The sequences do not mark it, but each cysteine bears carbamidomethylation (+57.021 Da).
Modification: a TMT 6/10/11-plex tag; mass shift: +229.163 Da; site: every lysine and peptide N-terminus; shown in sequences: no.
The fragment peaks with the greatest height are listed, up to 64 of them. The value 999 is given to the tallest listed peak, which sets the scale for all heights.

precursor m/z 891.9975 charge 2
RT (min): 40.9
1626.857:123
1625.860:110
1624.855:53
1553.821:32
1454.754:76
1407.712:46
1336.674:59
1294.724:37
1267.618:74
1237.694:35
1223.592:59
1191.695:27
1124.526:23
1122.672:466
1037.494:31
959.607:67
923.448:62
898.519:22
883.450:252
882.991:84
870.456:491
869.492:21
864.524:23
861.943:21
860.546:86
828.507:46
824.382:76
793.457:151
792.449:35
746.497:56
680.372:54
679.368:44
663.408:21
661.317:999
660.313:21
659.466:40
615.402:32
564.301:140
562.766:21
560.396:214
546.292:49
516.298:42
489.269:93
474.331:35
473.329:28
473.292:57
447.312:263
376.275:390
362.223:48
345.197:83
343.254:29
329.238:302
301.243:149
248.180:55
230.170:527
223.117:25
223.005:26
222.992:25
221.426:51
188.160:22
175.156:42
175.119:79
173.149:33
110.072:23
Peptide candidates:
1) VCGN[+0.9840]YVNSVLAK (99%)
Modifications: deamidation on N4; Share of listed intensity explained: 63%; Backbone bonds with an ion: 11 of 11; Organism: Oceanidesulfovibrio marinus; Order not fixed by the main ion series: none
Fragment annotation: y1 (376.275), y2 (447.312), y3 (560.396), y4 (659.466), y5 (746.497), y6 (860.546), y7 (959.607), y8 (1122.672), y9 (1237.694), y10 (1294.724), y11 (1454.754), b1 (329.238), b2 (489.269), b3 (546.292), b4 (661.317), b5 (824.382), b6 (923.448), b7 (1037.494), b8 (1124.526), b9 (1223.592), b10 (1336.674), b11 (1407.712), a1 (301.243), p-H2O²⁺ (882.991), tag ion (230.170)

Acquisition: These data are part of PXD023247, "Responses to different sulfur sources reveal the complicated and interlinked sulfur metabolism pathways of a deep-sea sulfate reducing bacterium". Organism: Oceanidesulfovibrio marinus. Recorded for this sample: run type: fraction series; strain: CS1; material: cells. Proteolysis: trypsin. The instrument was Q Exactive Plus, and the fragmentation method was HCD.